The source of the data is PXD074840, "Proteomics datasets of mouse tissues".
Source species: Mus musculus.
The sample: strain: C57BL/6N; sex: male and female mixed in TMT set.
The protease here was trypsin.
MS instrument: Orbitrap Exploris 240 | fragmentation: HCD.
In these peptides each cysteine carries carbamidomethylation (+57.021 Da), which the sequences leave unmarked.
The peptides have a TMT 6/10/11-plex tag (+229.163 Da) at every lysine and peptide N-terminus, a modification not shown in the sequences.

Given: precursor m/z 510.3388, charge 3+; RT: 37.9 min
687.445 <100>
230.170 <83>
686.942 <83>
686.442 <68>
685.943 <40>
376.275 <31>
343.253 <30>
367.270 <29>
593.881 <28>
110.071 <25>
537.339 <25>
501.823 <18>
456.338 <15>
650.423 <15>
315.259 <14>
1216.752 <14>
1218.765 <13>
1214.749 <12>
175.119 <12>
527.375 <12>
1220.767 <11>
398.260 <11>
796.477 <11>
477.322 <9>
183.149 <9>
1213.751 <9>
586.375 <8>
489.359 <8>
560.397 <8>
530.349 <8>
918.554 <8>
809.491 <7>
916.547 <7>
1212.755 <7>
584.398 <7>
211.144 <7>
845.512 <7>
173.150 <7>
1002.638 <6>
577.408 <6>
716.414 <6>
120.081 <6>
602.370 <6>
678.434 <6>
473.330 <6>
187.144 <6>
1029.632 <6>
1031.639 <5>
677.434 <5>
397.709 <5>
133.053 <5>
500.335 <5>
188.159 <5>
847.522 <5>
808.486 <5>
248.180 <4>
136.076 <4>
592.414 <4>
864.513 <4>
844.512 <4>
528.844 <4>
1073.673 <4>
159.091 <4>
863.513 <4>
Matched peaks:
- 230.17: intact tag
- 315.26: a1
- 343.25: b1
- 367.27: y2++
- 376.28: y1
- 456.34: b2
- 501.82: y5++
- 527.38: b3
- 537.34: y6++
- 584.40: b4
- 593.88: y7++
- 796.48: b6
- 1002.64: y5
- 1073.67: y6
Ranked matches: {"LIAGPDKK": 0.90}
Monoisotopic mass: 1527.9957 Da | Precursor mass error: -0.7 ppm | Matched intensity: 33% | Backbone bonds with an ion: 6 of 7 | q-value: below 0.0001 | Organism: Mus musculus | Observed mass: 1527.995 Da | Order not fixed by the main ion series: P5-D6